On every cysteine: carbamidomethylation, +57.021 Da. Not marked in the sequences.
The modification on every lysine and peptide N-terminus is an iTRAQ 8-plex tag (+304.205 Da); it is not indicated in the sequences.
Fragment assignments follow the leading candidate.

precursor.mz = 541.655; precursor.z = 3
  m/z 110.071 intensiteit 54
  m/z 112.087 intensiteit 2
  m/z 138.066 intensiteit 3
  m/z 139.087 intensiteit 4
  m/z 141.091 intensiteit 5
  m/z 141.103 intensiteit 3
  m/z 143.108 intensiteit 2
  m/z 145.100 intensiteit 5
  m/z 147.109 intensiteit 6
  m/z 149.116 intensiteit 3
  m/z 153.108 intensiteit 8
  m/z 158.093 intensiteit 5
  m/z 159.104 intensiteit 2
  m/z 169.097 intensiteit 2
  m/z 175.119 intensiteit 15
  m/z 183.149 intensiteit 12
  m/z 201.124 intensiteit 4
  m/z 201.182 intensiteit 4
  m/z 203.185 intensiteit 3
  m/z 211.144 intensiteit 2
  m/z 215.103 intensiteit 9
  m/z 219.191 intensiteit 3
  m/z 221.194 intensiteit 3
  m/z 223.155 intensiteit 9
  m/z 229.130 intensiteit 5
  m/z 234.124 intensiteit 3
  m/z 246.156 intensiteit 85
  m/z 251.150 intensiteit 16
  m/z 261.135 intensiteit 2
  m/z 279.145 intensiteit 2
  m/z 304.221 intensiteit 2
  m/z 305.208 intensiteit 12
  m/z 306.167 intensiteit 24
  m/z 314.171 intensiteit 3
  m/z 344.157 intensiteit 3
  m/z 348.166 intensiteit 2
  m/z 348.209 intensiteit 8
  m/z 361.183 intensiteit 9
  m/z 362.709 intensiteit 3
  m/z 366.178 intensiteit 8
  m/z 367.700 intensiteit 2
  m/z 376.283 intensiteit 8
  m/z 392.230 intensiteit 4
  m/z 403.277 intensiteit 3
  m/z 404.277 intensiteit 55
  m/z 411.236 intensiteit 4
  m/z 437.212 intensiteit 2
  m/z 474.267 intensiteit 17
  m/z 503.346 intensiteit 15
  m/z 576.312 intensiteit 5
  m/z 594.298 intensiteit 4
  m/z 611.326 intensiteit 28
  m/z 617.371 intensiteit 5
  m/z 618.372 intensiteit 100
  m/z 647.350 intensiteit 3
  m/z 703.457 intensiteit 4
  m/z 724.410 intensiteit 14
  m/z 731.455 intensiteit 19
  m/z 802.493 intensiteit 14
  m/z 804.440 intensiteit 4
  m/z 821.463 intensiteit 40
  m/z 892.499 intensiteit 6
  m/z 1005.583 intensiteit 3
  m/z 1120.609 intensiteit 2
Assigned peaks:
175.119	y1 +R
246.156	y2 +A
361.183	y3 +D
474.267	y4 +L
611.326	y5 +H
306.167	y5^2
724.410	y6 +L
362.709	y6^2
821.463	y7 +P
411.236	y7^2
892.499	y8 +A
1005.583	y9 +L
1120.609	y10 +D
404.277	b1 +V
503.346	b2 +V
618.372	b3 +D
731.455	b4 +L
802.493	b5 +A
158.093	y1-17
229.130	y2-17
344.157	y3-17
594.298	y5-17
804.440	y7-17
376.283	a1
141.103	internal-AP-28
169.097	internal-AP
183.149	internal-PL-28
211.144	internal-PL
215.103	internal-VD
223.155	internal-LH-28
251.150	internal-LH
366.178	internal-HLD
437.212	internal-HLDA
576.312	internal-PLHLD
647.350	internal-PLHLDA
110.071	Imm-H
112.087	Imm-R-17
Possible peptides:
  VVDLAPLHLDAR | 99%
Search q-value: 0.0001
Neutral mass: 1621.943 Da

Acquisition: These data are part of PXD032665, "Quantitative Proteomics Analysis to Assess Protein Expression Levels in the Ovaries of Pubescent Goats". The sample comes from Capra hircus. Conditions of this sample: strain: Anhui white goat; material: ovary; itraq mix: prepubertal and pubertal ovaries. Protein digestion was performed with trypsin. Recorded on Q Exactive HF.